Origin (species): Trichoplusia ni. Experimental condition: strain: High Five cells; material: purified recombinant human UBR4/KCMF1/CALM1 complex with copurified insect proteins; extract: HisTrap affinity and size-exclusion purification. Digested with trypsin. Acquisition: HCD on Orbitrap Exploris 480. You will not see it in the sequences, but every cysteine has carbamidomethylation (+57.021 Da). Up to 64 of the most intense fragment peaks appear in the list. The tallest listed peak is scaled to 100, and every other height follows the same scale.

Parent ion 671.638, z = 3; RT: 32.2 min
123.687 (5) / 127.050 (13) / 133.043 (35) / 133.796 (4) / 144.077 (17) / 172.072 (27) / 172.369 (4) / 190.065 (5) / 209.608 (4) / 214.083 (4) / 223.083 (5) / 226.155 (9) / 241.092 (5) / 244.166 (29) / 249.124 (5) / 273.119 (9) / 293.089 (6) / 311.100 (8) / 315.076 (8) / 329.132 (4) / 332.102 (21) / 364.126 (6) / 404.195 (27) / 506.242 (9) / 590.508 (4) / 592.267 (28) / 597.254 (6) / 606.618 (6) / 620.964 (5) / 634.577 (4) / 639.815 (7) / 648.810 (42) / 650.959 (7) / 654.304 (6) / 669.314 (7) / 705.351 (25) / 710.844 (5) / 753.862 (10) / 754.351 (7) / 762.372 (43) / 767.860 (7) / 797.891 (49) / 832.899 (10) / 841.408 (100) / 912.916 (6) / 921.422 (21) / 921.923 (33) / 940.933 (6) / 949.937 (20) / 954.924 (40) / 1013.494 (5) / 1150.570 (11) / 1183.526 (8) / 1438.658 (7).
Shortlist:
1) NGCSANLIGDRGEHQCPK, probability 99%
Modified residues: only the fixed ones
Monoisotopic mass: 2011.8952 Da
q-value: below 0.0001
Protein: NFX1-type zinc finger-containing protein 1-like (LOC113498514, A0A7E5W1E6)
Protein's organism: Trichoplusia ni
Neutral mass: 2011.892 Da
Order not fixed by the main ion series: G9-D10, R11-E13, H14-Q15, P17-K18
Peak assignments:
841.408,y15++
797.891,y14++
762.372,y13++
648.810,y11++
133.043,C(cam) immonium
921.923,y16++ isotope
244.166,y2+
592.267,y10++
404.195,y3+
172.072,b2+
705.351,y12++
921.422,y16++
332.102,b3+
949.937,y17++
144.077,a2+
753.862,y13-NH3++
832.899,y15-NH3++
273.119,SAN internal
226.155,y2-H2O+
506.242,y8++
1183.526,y10+
315.076,b3-NH3+
669.314,y5+
912.916,y16-NH3++
940.933,y17-H2O++